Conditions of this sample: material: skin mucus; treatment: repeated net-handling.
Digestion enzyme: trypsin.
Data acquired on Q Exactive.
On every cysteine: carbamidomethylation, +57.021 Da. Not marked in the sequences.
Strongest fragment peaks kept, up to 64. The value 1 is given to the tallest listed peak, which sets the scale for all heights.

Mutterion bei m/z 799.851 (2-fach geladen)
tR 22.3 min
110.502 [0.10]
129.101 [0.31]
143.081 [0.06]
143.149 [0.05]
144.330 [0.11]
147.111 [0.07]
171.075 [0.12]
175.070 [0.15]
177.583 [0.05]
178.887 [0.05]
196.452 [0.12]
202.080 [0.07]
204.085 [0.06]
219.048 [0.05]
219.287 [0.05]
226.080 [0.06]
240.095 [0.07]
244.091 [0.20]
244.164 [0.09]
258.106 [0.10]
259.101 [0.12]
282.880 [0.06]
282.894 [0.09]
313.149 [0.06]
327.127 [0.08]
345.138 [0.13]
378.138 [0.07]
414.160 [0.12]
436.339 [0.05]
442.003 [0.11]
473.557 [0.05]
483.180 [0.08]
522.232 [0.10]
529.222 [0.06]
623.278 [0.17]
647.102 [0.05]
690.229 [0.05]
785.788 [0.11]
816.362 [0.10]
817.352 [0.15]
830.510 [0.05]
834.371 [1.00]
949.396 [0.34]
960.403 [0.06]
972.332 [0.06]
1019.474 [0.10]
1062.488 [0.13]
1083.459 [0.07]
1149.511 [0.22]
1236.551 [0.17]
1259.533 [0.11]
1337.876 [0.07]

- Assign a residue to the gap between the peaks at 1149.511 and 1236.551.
  The gap equals 87.040 and corresponds to serine (S), which has a residue mass of 87.032.

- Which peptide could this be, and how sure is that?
    SSSTSSLDPNTCNTK, 99%

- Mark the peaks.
  y1-18 (129.101) | y1 (147.111) | b2 (175.070) | b3-18 (244.091) | PNT internal (313.149) | DPN internal (327.127) | b4-18 (345.138) | y4 (522.232) | y5 (623.278) | y7-18 (816.362) | y7-17 (817.352) | y7 (834.371) | y8 (949.396) | y9 (1062.488) | y10 (1149.511) | y11 (1236.551)

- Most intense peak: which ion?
  The ion at m/z 834.371 is y7, corresponding to the last 7 residues (PNTCNTK), charge 1+.

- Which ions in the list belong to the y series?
  y1, y4, y5, y7, y8, y9, y10 and y11.

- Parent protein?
  Protein phosphatase 1 regulatory subunit (PPP1R12A, A0A671XEX0), residues 578 to 592.